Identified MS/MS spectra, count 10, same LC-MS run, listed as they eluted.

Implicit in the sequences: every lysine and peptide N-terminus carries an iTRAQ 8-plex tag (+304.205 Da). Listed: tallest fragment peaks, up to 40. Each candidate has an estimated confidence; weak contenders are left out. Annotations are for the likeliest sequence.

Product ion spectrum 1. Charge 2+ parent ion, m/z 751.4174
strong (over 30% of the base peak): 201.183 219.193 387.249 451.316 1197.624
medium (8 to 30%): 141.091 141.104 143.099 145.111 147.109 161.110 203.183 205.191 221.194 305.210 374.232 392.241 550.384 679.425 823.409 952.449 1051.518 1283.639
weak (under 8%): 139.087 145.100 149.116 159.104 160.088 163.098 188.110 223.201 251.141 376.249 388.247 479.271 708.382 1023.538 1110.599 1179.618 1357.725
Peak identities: y1+ = 451.316, y2+ = 550.384, y3+ = 679.425, y7+ = 1110.599, b1+ = 392.241, b2+ = 479.271, b4+ = 708.382, b5+ = 823.409, b6+ = 952.449, b7+ = 1051.518, cleaved tag = 305.210
Proposed sequence: SSTQDEVK, very high, 99%
Formula: C49[13C]14H108N16[15N]2O23; Mass error: -2.8 ppm; Intensity explained: 23%

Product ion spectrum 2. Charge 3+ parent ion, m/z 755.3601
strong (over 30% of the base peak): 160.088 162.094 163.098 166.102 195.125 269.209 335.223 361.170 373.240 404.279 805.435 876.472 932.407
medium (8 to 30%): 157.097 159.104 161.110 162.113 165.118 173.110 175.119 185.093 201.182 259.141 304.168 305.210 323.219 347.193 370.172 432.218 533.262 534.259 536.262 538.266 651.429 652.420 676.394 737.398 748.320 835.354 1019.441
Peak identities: y1+ = 175.119, y3+ = 432.218, y7+ = 748.320, y8+ = 835.354, y9+ = 932.407, y10+ = 1019.441, b1+ = 404.279, b4+ = 676.394, b5+ = 805.435, b6+ = 876.472, internal-PSGQ = 370.172, cleaved tag = 305.210
Proposed sequence: VSGQEAPSGQSPSGSGDQER, very high, 99%
Formula: C83[13C]7H146N29[15N]O38; Mass error: -1.5 ppm; Intensity explained: 29%

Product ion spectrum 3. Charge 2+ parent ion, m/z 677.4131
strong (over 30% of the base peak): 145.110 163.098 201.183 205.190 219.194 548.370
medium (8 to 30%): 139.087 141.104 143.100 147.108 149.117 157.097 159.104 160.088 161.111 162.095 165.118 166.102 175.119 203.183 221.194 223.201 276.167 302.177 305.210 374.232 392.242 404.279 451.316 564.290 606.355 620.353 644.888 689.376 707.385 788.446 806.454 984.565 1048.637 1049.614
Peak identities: y1+ = 451.316, y2+ = 548.370, b1+ = 392.242, b3+ = 620.353, b4+ = 707.385, b5+ = 806.454, b4-H2O+ = 689.376, b5-H2O+ = 788.446, cleaved tag = 305.210
Proposed sequence: SVESVPK, very high, 99%
Formula: C46[13C]14H104N14[15N]2O18; Mass error: -0.6 ppm; Intensity explained: 19%

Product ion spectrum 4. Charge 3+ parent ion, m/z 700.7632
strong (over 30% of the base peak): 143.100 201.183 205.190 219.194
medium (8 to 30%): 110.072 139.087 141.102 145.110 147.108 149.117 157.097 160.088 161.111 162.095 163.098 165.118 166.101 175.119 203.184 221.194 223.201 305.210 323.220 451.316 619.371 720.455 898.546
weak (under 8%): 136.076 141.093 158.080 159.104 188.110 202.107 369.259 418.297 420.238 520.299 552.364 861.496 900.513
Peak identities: y1+ = 451.316, y2+ = 552.364, y4+ = 720.455, b2+ = 520.299, b3+ = 619.371, b5+ = 861.496, cleaved tag = 305.210
Proposed sequence: TNVLESKPATK, high, 90%
Formula: C72[13C]21H162N23[15N]3O27; Mass error: -1.9 ppm; Intensity explained: 14%

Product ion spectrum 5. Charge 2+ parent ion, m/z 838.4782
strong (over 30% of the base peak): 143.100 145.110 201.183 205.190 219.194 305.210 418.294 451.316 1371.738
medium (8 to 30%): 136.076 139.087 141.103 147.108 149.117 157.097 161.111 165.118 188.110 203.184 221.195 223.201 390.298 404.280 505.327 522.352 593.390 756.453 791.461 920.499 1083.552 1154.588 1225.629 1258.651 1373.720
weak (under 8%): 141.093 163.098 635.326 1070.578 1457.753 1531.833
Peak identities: y1+ = 451.316, y2+ = 522.352, y3+ = 593.390, y4+ = 756.453, y7+ = 1070.578, y9+ = 1258.651, b1+ = 418.294, b2+ = 505.327, b5+ = 791.461, b6+ = 920.499, b7+ = 1083.552, b8+ = 1154.588, b9+ = 1225.629, a1+ = 390.298, immonium Y = 136.076, cleaved tag = 305.210
Proposed sequence: ISTGQEYAAK, very high, 99%
Formula: C60[13C]14H122N18[15N]2O23; Mass error: +1.0 ppm; Intensity explained: 36%

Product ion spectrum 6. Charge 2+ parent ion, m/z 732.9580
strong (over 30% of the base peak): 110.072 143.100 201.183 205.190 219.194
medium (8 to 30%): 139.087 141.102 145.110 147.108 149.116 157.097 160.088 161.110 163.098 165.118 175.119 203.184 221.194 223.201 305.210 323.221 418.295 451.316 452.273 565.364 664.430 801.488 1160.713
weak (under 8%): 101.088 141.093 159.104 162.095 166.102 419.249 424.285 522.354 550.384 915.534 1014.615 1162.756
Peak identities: y1+ = 451.316, y2+ = 550.384, b2+ = 565.364, b3+ = 664.430, b4+ = 801.488, b5+ = 915.534, a1+ = 424.285, immonium H = 110.072, cleaved tag = 305.210
Proposed sequence: FLVHNVK, very high, 99%
Formula: C55[13C]14H113N17[15N]2O15; Mass error: -4.1 ppm; Intensity explained: 22%

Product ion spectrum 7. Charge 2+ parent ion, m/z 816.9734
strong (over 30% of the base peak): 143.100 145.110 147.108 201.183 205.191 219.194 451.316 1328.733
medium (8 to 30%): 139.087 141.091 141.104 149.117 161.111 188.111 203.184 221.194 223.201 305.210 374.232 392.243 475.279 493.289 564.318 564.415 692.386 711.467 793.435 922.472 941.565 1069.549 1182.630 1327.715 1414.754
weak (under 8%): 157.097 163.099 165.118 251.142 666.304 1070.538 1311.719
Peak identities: y1+ = 451.316, y3+ = 711.467, y5+ = 941.565, b1+ = 392.243, b2+ = 493.289, b4+ = 692.386, b5+ = 793.435, b6+ = 922.472, b7+ = 1069.549, b8+ = 1182.630, b2-H2O+ = 475.279, cleaved tag = 305.210
Proposed sequence: STAQTEFLK, very high, 99%
Formula: C59[13C]14H121N17[15N]2O22; Mass error: -1.3 ppm; Intensity explained: 27%

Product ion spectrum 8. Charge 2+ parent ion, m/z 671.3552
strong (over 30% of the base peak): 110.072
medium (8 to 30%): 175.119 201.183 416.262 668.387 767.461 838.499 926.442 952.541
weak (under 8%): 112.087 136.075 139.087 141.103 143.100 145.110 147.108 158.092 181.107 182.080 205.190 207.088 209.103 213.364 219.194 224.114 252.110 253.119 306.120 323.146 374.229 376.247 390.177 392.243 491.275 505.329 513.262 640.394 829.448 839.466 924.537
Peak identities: y1+ = 182.080, y2+ = 253.119, y3+ = 390.177, b1+ = 392.243, b2+ = 505.329, b3+ = 668.387, b4+ = 767.461, b5+ = 838.499, b6+ = 952.541, a3+ = 640.394, internal-HA-CO = 181.107, internal-HA = 209.103, internal-NH-CO = 224.114, internal-NH = 252.110, internal-ANH = 323.146, immonium H = 110.072, immonium Y = 136.075
Proposed sequence: SLYVANHAY, very high, 99%
Formula: C55[13C]7H92N15[15N]O17; Mass error: -5.4 ppm; Intensity explained: 68%

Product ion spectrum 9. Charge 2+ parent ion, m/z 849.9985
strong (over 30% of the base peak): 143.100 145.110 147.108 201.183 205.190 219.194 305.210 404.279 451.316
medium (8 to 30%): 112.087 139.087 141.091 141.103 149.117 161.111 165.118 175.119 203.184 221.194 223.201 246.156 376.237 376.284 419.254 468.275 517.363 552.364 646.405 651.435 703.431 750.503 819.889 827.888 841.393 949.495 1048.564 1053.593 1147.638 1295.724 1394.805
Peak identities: y1+ = 451.316, y2+ = 552.364, y3+ = 651.435, y4+ = 750.503, y7+ = 1053.593, y9+ = 1295.724, b1+ = 404.279, b2+ = 517.363, b3+ = 646.405, b4+ = 703.431, b6+ = 949.495, b7+ = 1048.564, b8+ = 1147.638, a1+ = 376.284, cleaved tag = 305.210
Proposed sequence: VLEGMDVVTK, very high, 99%
Formula: C61[13C]14H131N17[15N]2O22S; Mass error: -1.3 ppm; Intensity explained: 38%

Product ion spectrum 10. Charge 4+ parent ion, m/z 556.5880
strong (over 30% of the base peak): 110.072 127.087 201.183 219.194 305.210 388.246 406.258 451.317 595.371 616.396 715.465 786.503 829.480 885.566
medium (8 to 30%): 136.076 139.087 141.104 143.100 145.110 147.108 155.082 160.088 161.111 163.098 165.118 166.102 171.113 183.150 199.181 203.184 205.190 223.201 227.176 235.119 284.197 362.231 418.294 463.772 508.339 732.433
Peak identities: y1+ = 451.317, y2+ = 508.339, y3+ = 595.371, y4+ = 732.433, y5+ = 829.480, y6++ = 463.772, b1+ = 406.258, b3+ = 616.396, b4+ = 715.465, b5+ = 786.503, b6+ = 885.566, internal-GP-CO = 127.087, internal-GP = 155.082, internal-VA = 171.113, internal-LL-CO = 199.181, internal-LL = 227.176, internal-PH = 235.119, internal-LVA = 284.197, immonium H = 110.072, cleaved tag = 305.210
Proposed sequence: TPLVAVLLEGPPHSGK, very high, 99%
Formula: C88[13C]14H171N25[15N]2O27; Mass error: -0.9 ppm; Intensity explained: 61%

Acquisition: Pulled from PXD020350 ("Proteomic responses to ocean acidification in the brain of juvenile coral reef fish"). Organism of origin: Acanthochromis polyacanthus. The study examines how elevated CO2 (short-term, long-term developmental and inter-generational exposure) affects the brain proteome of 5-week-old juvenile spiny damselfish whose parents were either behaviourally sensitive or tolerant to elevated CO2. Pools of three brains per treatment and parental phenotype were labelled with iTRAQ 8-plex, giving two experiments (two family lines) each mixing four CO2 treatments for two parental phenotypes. Sample details: material: whole brain; time: juvenile, 5 weeks old; extract: protein, tryptic peptides, SCX fractionated; mixed channels: control and elevated CO2 (short-term, long-term, inter-generational) for sensitive and tolerant parental phenotypes. Peptides were generated by digestion with trypsin. Analysis was carried out on Q Exactive HF.